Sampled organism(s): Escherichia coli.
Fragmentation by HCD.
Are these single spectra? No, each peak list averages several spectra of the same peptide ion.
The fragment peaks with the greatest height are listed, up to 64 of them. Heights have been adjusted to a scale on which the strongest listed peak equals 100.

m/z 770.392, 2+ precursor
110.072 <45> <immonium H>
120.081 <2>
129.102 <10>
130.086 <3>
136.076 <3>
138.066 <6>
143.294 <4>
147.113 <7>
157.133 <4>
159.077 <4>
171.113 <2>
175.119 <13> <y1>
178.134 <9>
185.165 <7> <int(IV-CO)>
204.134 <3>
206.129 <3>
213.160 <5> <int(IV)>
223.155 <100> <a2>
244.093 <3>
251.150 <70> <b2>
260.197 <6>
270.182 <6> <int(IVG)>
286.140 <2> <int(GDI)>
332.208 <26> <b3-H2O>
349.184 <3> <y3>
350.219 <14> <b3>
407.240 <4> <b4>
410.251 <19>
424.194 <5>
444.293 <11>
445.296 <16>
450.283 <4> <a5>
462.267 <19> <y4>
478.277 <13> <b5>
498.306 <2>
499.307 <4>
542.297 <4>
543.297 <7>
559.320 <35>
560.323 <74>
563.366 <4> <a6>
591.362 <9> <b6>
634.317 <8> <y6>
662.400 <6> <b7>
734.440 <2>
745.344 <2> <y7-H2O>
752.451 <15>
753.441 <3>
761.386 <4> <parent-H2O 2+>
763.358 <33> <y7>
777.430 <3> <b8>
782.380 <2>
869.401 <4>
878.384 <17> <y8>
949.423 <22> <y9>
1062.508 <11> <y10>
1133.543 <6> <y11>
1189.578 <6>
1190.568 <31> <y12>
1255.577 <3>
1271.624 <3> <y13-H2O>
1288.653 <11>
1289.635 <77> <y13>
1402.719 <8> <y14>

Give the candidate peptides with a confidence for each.
HIVGAIAN[Deamidated]EGDISSR
Conf.: confident

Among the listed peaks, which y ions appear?
y1, y3, y4, y6, y7, y8, y9, y10, y11, y12, y13 and y14.

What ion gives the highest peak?
The peak at m/z 223.155 is a2: the first 2 residues (HI), charge 1+, minus CO.

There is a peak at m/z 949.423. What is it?
The peak at m/z 949.423 is the ion y9, which here means the last 9 residues (ANEGDISSR), charge 1+.